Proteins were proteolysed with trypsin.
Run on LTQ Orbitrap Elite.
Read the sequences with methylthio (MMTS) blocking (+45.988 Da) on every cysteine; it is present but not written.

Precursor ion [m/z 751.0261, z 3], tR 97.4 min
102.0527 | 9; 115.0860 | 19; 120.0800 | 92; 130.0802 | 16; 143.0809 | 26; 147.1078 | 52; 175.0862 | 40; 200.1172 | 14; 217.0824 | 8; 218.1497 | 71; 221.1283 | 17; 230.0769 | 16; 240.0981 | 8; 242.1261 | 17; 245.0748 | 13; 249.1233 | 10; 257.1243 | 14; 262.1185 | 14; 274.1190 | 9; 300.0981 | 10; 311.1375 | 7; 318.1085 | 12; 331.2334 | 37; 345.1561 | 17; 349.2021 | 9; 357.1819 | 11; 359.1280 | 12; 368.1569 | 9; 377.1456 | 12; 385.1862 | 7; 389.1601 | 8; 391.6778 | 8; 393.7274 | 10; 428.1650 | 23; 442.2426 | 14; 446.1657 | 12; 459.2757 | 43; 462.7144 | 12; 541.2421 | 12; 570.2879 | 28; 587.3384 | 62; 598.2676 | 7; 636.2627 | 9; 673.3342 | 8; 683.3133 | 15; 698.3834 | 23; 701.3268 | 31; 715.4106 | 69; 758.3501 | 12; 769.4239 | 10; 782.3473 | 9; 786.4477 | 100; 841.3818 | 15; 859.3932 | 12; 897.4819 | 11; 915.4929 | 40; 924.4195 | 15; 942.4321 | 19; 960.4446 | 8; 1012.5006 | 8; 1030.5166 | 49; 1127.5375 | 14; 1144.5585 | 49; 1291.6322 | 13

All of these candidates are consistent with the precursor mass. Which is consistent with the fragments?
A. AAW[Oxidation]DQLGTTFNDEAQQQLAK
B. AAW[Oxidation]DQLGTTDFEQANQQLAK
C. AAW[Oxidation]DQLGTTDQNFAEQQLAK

A, peptide AAW[Oxidation]DQLGTTFNDEAQQQLAK.

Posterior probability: 0.90
Labelled peaks:
115.09: a2
120.08: immonium F
143.08: b2
217.08: internal DE-CO
218.15: y2
221.13: internal TF-CO
230.08: internal ND
245.07: internal DE
249.12: internal TF
257.12: internal QQ
262.12: internal FN
274.12: internal AW[Oxidation]
318.11: internal W[Oxidation]D
331.23: y3
345.16: b3
377.15: internal FND
385.19: internal QQQ
393.73: y7(2+)
446.17: internal W[Oxidation]DQ
673.33: a6
683.31: b6-H2O
698.38: y6-NH3
701.33: b6
715.41: y6
758.35: b7
769.42: y7-NH3
786.45: y7
841.38: b8-H2O
859.39: b8
897.48: y8-H2O
915.49: y8
942.43: b9-H2O
960.44: b9
1012.50: y9-H2O
1030.52: y9
1127.54: y10-NH3
1144.56: y10
1291.63: y11